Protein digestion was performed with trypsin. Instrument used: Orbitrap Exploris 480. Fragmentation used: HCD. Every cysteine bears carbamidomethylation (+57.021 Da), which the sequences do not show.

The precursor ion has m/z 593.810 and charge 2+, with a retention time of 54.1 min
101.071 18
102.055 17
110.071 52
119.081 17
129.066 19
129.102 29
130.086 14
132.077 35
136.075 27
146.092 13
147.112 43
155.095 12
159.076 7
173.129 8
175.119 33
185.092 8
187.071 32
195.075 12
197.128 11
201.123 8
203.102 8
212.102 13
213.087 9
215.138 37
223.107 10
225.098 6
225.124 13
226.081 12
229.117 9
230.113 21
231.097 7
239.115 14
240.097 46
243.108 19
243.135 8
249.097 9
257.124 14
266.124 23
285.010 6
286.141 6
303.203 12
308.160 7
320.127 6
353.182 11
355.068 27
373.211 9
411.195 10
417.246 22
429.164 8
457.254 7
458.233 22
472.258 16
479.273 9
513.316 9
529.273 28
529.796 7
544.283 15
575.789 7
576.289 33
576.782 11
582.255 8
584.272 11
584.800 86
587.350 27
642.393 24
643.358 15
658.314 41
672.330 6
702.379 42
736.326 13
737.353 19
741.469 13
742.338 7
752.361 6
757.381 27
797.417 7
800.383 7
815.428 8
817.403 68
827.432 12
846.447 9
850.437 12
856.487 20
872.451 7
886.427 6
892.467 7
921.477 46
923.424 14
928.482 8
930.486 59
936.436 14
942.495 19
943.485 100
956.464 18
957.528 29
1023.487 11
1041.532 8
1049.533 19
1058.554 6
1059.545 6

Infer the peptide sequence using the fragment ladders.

With a charge of 2+, the precursor at m/z 593.810 amounts to 1185.605 Da as a neutral molecule.

Reading the y ions from the C-terminus, with water plus a proton (19.018) as the start:
y1 147.112: +128.094 = K
y? 303.203: +156.091 = a gap, perhaps R, or G + V
y? 417.246: +114.043 = N
y? 587.350: +170.104 = a gap, perhaps A + V, or G + L/I
y? 702.379: +115.029 = D
y? 817.403: +115.024 = D
y? 930.486: +113.083 = L/I
y? 1058.554: +128.068 = Q
From the last y ion to the intact peptide (MH+): 128.06 = Q

From these steps alone: QQLDD<170.104>N<156.091>K. L stands for leucine or isoleucine, which have the same mass.

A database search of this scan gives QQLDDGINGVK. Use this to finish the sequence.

The gap of 170.104 is GI, calculated 170.106.
The gap of 156.091 is GV, calculated 156.090.
Total: 1185.599 Da calculated, 1185.605 Da from the precursor.

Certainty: 0.99
Peak annotations:
parent-H2O++	584.800
y8	817.403
y9	930.486
b2-NH3	240.097
y1	147.112
y7	702.379
y1-H2O	129.102
y6	587.350
y4	417.246
a1	101.071
b2	257.124
b2-H2O	239.115
b9-H2O	923.424
y1-NH3	130.086
y3	303.203
b3-NH3	353.182
b5-H2O	582.255
y8-NH3	800.383
internal DGI	286.141
y10	1058.554
b7-H2O	752.361
Probable co-eluting peptide: ELGEVEAGPER (2+), giving y1 175.119, b2 243.135, y4 458.233, y5 529.273, y6 658.314, y7 757.381, y8 886.427